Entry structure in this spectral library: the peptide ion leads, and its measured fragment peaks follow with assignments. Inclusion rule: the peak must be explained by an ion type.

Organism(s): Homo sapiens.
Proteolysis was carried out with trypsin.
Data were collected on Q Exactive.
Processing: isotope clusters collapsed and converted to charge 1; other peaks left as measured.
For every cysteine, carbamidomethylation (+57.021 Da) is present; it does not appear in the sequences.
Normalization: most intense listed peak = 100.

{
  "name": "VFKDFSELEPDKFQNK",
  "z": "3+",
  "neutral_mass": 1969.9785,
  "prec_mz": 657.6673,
  "Mz": [372.1844,404.2249,536.2808,659.3164,667.8300,779.4041,853.4072,876.4548,1005.4991,1481.7284,1596.7467,1724.8463,1871.9098,1970.9821],
  "rel": [1,2,2,2,2,2,3,16,2,2,13,26,18,100],
  "annotation": ["y3-17","internal KFQ","y4","y11-17^2","y11^2","y6","b7","y7","y8","y12","y13","y14","y15","p"]
}
P(correct): 99%